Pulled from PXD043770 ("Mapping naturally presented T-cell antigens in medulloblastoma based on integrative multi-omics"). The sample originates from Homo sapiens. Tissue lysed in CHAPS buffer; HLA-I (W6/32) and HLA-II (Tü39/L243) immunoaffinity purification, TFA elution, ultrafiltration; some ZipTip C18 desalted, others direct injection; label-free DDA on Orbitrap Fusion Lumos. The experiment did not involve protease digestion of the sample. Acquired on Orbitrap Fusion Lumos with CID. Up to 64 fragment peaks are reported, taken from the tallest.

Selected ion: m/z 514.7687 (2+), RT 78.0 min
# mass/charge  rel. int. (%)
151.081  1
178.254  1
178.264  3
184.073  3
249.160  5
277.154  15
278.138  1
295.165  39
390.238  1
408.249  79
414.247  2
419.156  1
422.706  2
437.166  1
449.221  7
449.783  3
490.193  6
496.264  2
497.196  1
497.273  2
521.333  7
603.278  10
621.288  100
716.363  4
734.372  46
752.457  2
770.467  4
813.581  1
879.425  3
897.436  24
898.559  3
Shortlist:
1. YGTDAIIYL (confidence 99%)
PTMs: none; Monoisotopic mass: 1027.5226 Da; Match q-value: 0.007; From protein: [Pyruvate dehydrogenase (acetyl-transferring)] kinase isozyme 4, mitochondrial (PDK4, Q16654); Location: 356-364; Stretches of unproven order: Y1-D4
Assignments:
mz,ion
295.165,y2 +YL
408.249,y3 +I
521.333,y4 +I
437.166,b4
621.288,b6 +AI
734.372,b7 +I
897.436,b8 +Y
277.154,y2-H2O
390.238,y3-H2O
419.156,b4-H2O
490.193,b5-H2O
603.278,b6-H2O
716.363,b7-H2O
879.425,b8-H2O